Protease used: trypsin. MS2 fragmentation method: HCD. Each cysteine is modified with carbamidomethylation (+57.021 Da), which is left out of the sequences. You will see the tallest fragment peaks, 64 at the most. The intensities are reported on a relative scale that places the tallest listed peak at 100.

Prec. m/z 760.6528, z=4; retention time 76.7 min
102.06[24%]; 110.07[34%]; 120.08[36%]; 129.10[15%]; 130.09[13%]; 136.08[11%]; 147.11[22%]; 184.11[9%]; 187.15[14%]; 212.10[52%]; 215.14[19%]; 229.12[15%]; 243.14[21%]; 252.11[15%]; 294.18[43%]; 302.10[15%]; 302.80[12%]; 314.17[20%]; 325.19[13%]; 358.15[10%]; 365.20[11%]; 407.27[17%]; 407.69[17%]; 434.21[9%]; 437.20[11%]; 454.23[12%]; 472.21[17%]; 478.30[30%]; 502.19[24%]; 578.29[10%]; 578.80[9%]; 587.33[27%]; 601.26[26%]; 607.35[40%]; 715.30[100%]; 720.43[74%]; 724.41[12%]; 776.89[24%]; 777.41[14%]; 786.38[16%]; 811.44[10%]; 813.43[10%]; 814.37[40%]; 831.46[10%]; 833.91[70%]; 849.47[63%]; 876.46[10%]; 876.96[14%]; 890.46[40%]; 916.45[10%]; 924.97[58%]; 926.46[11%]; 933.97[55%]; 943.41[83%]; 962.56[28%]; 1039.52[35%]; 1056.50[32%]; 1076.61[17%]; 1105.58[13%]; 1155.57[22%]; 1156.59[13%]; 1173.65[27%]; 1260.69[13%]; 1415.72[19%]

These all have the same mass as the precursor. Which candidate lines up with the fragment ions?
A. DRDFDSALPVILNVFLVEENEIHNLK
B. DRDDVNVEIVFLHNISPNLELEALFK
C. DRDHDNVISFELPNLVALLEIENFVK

Answer: B, DRDDVNVEIVFLHNISPNLELEALFK.

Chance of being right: 99%
Ions assigned: 102.06: Imm-E, 110.07: Imm-H, 120.08: Imm-F, 129.10: y1-H2O, 130.09: y1-NH3, 147.11: y1, 184.11: int PN-CO, 212.10: int PN, 215.14: int EI-CO, 229.12: int VE, 243.14: int EI, 252.11: int HN, 294.18: y2, 314.17: int LEA, 325.19: int PNL, 358.15: b6(2+), 365.20: int LHN, 407.27: y3, 407.69: b7(2+), 454.23: int PNLE, 472.21: b8(2+), 478.30: y4, 502.19: b4, 578.29: b10(2+), 587.33: y10(2+), 601.26: b5, 607.35: y5, 715.30: b6, 720.43: y6, 776.89: b13(2+), 786.38: a7, 814.37: b7, 831.46: y7-H2O, 833.91: b14(2+), 849.47: y7, 890.46: b15(2+), 924.97: b16-H2O(2+), 933.97: b16(2+), 943.41: b8, 962.56: y8, 1039.52: b18(2+), 1056.50: b9, 1076.61: y9, 1155.57: b10, 1173.65: y10, 1260.69: y11, 1415.72: b12